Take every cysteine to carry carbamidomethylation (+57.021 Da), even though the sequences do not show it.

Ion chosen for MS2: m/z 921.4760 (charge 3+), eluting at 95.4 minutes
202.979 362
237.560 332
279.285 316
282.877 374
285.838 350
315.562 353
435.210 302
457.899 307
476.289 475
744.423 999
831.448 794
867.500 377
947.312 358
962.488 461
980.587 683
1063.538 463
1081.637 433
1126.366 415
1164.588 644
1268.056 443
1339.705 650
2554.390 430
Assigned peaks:
- y8, 744.423
- y9 +S, 831.448
- y10 +M, 962.488
- y11 +T, 1063.538
- y12 +T, 1164.588
- b9, 867.500
- b10 +L, 980.587
- b11 +T, 1081.637
- b13 +EE, 1339.705
Shortlist:
1. LRGPVGTSVLTEEQMTTMSPTAAAVSK (0.90)
Theoretical neutral mass: 2761.3990 Da
Precursor mass error: +2.6 ppm
Explained intensity: 53%
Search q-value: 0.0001
Species: Sparus aurata
Measured neutral mass: 2761.406 Da

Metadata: Sample source (organism): Sparus aurata. Experimental condition: material: skin mucus; treatment: hypoxia. Proteolysis: trypsin. MS used: Q Exactive.